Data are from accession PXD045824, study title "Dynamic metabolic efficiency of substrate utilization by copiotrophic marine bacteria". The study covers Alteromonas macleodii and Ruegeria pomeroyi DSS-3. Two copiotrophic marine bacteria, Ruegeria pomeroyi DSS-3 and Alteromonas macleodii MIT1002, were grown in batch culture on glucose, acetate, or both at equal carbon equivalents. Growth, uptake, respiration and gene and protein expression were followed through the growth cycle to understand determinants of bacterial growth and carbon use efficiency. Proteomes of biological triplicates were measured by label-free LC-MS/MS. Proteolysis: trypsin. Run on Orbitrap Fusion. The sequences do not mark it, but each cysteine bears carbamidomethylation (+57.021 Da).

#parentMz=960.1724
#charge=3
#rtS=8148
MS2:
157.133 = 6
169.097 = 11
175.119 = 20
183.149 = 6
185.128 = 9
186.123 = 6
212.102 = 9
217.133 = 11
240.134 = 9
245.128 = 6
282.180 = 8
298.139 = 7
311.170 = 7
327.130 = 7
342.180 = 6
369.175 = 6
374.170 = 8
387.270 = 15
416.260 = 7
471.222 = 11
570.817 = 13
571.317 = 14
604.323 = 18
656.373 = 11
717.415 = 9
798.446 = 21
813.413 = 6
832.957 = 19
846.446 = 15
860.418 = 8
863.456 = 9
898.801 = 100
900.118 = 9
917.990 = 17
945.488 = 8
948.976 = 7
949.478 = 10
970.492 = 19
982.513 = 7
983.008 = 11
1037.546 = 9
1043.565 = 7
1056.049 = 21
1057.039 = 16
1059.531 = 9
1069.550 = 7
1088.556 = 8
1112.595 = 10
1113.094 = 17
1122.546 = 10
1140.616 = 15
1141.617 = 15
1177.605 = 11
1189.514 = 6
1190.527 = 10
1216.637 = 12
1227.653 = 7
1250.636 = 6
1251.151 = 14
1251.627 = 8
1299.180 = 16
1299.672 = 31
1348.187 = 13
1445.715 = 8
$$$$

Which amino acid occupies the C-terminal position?
That is arginine (R).

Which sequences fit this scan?
IAPPFELFEPARLEQAVGDAAPGDVLR
Reliability: near certain

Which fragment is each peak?
157.133 a2, 175.119 y1, 185.128 b2, 240.134 internal AAP, 282.180 b3, 298.139 internal EPA, 342.180 internal PPF, 369.175 internal PGDV, 374.170 internal PFE, 387.270 y3, 471.222 internal PPFE, 656.373 y6, 798.446 y8, 898.801 y25 3+, 917.990 y18 2+, 970.492 y10, 982.513 y19 2+, 983.008 y19 2+ iso1, 1056.049 y20 2+, 1069.550 y11, 1112.595 y21 2+, 1113.094 y21 2+ iso1, 1140.616 y12, 1141.617 y12 iso1, 1250.636 y23 2+, 1251.627 y13-NH3, 1299.180 y24 2+, 1299.672 y24 2+ iso1
Apparently also in the isolation window: VSPNDFSNDVNPFGTAQEIELGMGLAR, charge 3, m/z 960.12; its peaks: 416.260 y4, 604.323 y6, 846.446 y8, 1189.514 b11, 1216.637 y11